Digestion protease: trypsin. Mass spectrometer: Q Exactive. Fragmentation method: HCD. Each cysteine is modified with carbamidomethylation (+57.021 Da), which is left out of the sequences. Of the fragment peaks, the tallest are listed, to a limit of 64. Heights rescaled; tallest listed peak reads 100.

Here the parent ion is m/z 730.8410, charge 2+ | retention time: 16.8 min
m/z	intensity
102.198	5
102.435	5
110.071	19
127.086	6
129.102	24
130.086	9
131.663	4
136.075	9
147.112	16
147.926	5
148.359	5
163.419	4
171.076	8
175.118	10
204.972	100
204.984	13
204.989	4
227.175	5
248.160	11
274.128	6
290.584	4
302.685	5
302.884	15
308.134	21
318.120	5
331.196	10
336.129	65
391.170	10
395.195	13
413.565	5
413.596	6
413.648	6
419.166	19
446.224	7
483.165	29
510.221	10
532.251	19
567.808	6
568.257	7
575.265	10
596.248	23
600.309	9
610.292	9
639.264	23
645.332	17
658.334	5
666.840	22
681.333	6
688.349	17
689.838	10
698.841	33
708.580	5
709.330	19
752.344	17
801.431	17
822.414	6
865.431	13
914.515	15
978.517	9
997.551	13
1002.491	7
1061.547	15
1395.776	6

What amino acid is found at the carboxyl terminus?
That is lysine (K).

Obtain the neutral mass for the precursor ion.
With 1.00728 as the proton mass, (m/z − 1.00728) × 2 = 1459.667 Da.

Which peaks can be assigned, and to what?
[(110.071, "imm(H)"), (129.102, "y1-H2O"), (130.086, "y1-NH3"), (147.112, "y1"), (171.076, "a2"), (248.160, "y2"), (308.134, "a3"), (318.120, "b3-H2O"), (331.196, "y3-CH4SO"), (336.129, "b3"), (395.195, "y3"), (419.166, "b4-CH4SO"), (446.224, "y4-CH4SO"), (483.165, "b4"), (510.221, "y4"), (532.251, "b5-CH4SO"), (568.257, "a5"), (575.265, "y5-CH4SO"), (596.248, "b5"), (639.264, "y5"), (645.332, "b6-CH4SO"), (681.333, "a6"), (688.349, "y6-CH4SO"), (698.841, "prec-CH4SO(2+)"), (709.330, "b6"), (752.344, "y6"), (801.431, "y7-CH4SO"), (822.414, "b7"), (865.431, "y7"), (914.515, "y8-CH4SO"), (978.517, "y8"), (1002.491, "b9-CH4SO"), (1061.547, "y9-CH4SO")]

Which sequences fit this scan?
#1 (-17.03)-QSHM(+15.99)LLIEDM(+15.99)TK - 99%

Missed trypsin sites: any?
No, none.

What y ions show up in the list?
y1, y2, y3, y4, y5, y6, y7 and y8.

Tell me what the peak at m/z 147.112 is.
Assignment for m/z 147.112: y1, i.e. the last residue (K), charge 1+.